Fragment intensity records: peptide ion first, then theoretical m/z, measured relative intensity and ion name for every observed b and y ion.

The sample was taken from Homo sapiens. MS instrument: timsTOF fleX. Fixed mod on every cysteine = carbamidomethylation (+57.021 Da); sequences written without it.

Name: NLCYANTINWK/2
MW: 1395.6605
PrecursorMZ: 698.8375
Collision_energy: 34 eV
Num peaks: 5
837.356 197 b7
846.447 106 y7
950.440 311 b8
1009.510 999 y8
1169.541 279 y9

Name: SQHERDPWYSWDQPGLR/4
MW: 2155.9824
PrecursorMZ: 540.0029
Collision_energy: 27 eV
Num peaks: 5
638.300 358 b5
654.312 599 y10²⁺
850.380 999 b7
971.453 126 y15²⁺
1036.459 431 b8

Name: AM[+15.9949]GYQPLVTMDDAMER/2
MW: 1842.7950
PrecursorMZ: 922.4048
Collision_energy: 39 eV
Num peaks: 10
567.223 145 b5
777.360 333 b7
867.333 362 y7
876.428 695 b8
968.381 999 y8
977.476 174 b9
1067.450 898 y9
1108.517 796 b10
1180.534 174 y10
1409.608 594 b13

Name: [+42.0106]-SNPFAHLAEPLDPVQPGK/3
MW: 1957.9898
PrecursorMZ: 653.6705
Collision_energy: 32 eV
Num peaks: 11
696.310 597 b6
740.394 999 y7
809.394 739 b7
829.912 402 b15²⁺
853.478 506 y8
858.459 636 y16²⁺
880.431 143 b8
906.949 623 b17²⁺
950.531 623 y9
1009.474 830 b9
1079.573 480 y10

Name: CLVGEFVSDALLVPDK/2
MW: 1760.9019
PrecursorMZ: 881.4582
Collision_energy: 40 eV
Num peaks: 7
805.391 619 b7
870.493 999 y8
957.525 904 y9
1056.594 309 y10
1078.487 476 b10
1203.662 951 y11
1389.726 833 y13

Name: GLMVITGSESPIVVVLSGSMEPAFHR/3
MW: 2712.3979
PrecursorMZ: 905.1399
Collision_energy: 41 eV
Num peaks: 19
516.240 442 y9²⁺
616.298 371 y11²⁺
627.336 380 y5
715.366 221 y13²⁺
821.443 248 y15²⁺
869.969 407 y16²⁺
887.419 212 y7
888.450 203 b9
913.485 354 y17²⁺
974.451 265 y8
975.482 221 b10
978.006 486 y18²⁺
1021.522 725 y19²⁺
1031.473 451 y9
1050.033 999 y20²⁺
1100.557 230 y21²⁺
1118.505 407 y10
1157.099 451 y22²⁺
1231.589 239 y11

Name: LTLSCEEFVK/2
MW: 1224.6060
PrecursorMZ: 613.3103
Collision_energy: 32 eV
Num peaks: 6
811.365 53 y6
833.371 203 b7
898.398 211 y7
980.439 45 b8
1011.482 999 y8
1112.529 106 y9

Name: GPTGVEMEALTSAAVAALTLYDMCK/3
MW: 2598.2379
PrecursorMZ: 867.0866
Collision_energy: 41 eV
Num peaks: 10
438.184 403 y3
757.373 430 y14²⁺
829.358 333 y6
872.382 193 b9
930.406 526 y7
985.466 639 b10
1043.490 999 y8
1086.514 175 b11
1114.527 579 y9
1185.564 377 y10

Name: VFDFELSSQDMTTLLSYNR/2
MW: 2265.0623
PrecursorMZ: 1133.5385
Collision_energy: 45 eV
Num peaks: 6
765.425 593 y6
866.473 187 y7
925.430 812 b8
967.521 812 y8
1053.489 999 b9
1098.561 640 y9

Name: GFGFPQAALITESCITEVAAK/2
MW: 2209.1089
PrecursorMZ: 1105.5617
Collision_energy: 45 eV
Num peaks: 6
889.457 375 b9
978.492 666 y9
1002.541 943 b10
1103.588 999 b11
1107.535 305 y10
1208.583 694 y11

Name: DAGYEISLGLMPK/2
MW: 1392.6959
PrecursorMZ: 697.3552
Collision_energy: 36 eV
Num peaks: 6
745.428 129 y7
858.512 153 y8
906.420 150 b9
987.554 999 y9
1019.504 35 b10
1150.618 35 y10